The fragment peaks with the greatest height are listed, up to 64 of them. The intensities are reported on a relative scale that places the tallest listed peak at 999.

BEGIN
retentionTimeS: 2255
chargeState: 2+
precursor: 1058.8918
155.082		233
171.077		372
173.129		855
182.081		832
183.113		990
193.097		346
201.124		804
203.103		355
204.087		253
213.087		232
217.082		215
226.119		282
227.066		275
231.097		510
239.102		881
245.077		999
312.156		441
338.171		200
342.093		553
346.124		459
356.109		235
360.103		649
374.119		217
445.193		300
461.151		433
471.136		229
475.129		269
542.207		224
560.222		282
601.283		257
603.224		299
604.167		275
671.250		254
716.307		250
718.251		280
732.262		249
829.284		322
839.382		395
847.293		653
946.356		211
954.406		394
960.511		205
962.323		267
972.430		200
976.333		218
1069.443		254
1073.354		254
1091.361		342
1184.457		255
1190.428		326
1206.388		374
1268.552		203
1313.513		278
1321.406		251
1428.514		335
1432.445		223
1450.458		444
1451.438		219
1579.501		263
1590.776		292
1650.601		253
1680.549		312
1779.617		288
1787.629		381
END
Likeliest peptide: VTEDDEDEDDDKEDEVGY (0.99)
Molecular formula: C84H121N19O45; Calculated monoisotopic mass: 2115.7764 Da; Precursor error: -3.5 ppm; Explained intensity: 50%; Bonds covered: 14 of 17; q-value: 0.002; Protein: Testican-1 (SPOCK1, Q08629); Position in protein: 420-437; Organism: Homo sapiens; Observed mass: 2115.769 Da
Assigned peaks:
mz,ion
183.113,b2-H2O
239.102,y2
173.129,a2
182.081,y1
201.124,b2
360.103,internal EDD
342.093,internal EDD-H2O
346.124,internal TED
312.156,b3-H2O
461.151,internal TEDD
839.382,y7
954.406,y8
1787.629,y15
1428.514,y12
445.193,b4
1779.617,b15
560.222,b5
1313.513,y11
475.129,internal DDED
1184.457,y10
1069.443,y9
671.250,b6-H2O
1650.601,b14
356.109,internal EDE-H2O
542.207,b5-H2O
374.119,internal EDE
338.171,y3

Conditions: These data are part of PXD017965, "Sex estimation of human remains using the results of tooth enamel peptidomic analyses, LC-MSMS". The analysed material came from Homo sapiens. Sample conditions: material: tooth enamel (archaeological remains). Measurement was carried out with no protease digestion. The spectra were recorded on Q Exactive.